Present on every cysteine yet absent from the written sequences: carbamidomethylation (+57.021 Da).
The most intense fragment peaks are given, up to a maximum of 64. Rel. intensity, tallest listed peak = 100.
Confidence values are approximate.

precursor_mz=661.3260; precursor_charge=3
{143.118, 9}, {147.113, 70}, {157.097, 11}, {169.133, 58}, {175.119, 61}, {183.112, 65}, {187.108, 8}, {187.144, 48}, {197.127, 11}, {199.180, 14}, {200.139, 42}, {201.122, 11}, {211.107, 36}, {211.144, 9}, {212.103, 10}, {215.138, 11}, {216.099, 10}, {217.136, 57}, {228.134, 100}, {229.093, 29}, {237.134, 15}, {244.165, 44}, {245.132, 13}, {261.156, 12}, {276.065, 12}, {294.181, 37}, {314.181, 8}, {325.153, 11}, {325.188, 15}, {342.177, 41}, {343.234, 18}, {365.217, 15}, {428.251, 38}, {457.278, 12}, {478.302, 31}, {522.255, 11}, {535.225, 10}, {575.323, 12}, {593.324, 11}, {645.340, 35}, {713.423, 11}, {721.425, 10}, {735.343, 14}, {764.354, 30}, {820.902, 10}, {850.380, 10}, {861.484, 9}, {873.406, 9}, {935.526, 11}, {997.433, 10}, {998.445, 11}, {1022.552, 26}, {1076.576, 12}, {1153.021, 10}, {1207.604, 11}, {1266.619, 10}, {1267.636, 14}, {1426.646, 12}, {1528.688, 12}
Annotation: 147.11 -> y1, 183.11 -> y3++, 187.14 -> internal LT-CO, 197.13 -> internal LT-H2O, 200.14 -> a2, 211.11 -> b2-NH3, 215.14 -> internal LT, 228.13 -> b2, 229.09 -> internal NN, 276.07 -> internal CD, 294.18 -> y2, 314.18 -> a3, 325.15 -> b3-NH3, 342.18 -> b3, 365.22 -> y3, 428.25 -> internal KDLA, 478.30 -> y4, 575.32 -> y5-H2O, 593.32 -> y5, 721.43 -> y6, 764.35 -> y13++, 820.90 -> y14++, 935.53 -> y8, 1022.55 -> y9, 1266.62 -> y11, 1426.65 -> y12
Best hit: LNNLTCDESDVKDLAFK [0.99]
Chemical formula: C84H136N22O31S | Precursor mass error: +5.0 ppm | Explained intensity: 56% | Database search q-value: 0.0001 | From protein: Elongator complex protein 4 (Elp4, Q9ER73) | Organism: Mus musculus | Observed mass: 1980.956 Da

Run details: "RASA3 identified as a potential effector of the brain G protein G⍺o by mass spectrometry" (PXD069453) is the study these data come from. Taxonomy: Mus musculus. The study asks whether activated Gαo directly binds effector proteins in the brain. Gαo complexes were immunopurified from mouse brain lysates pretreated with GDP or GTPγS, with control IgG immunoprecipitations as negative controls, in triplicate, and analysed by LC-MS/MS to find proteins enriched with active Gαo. Sample conditions: material: whole brain lysate immunoprecipitate; treatment: anti-Gαo IP, GDP; dose: 100 µM nucleotide; extract: gel plug in-gel tryptic digest. Proteins were digested with trypsin. Measured on Q Exactive Plus.